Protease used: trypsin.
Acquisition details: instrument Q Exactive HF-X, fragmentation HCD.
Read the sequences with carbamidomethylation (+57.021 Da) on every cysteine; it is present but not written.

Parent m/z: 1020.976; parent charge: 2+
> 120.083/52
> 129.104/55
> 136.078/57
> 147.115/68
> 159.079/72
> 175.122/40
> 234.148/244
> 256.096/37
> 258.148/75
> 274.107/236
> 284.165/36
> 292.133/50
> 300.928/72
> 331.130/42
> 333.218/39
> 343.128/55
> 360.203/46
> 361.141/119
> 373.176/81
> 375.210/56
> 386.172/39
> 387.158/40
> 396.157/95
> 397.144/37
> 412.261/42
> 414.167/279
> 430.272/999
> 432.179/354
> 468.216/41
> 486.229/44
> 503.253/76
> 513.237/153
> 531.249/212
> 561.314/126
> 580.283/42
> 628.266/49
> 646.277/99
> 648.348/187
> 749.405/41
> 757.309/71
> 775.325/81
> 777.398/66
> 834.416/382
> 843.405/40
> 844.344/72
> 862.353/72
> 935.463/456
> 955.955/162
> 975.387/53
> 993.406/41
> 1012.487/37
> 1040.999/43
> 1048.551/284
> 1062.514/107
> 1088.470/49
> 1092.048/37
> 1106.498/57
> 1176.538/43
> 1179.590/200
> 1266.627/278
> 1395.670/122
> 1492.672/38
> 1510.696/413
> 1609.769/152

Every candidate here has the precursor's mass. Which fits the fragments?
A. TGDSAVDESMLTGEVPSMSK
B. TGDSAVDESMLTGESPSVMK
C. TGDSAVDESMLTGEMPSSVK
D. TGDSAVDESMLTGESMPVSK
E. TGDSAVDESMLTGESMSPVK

D fits best. Matches (b and y ions) = 20 for A, 19 for B, 19 for C, 22 for D and 20 for E.

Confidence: secure
Fragment ions: 129.104: y1-H2O+ | 147.115: y1+ | 159.079: b2+ | 234.148: y2+ | 256.096: b3-H2O+ | 258.148: internal-SAV | 274.107: b3+ | 284.165: internal-PVS | 331.130: internal-GDSA | 333.218: y3+ | 343.128: b4-H2O+ | 361.141: b4+ | 373.176: internal-DSAV | 412.261: y4-H2O+ | 414.167: b5-H2O+ | 430.272: y4+ | 432.179: b5+ | 503.253: a6+ | 513.237: b6-H2O+ | 531.249: b6+ | 561.314: y5+ | 628.266: b7-H2O+ | 646.277: b7+ | 648.348: y6+ | 757.309: b8-H2O+ | 775.325: b8+ | 777.398: y7+ | 834.416: y8+ | 844.344: b9-H2O+ | 862.353: b9+ | 935.463: y9+ | 975.387: b10-H2O+ | 993.406: b10+ | 1048.551: y10+ | 1088.470: b11-H2O+ | 1179.590: y11+ | 1266.627: y12+ | 1395.670: y13+ | 1510.696: y14+ | 1609.769: y15+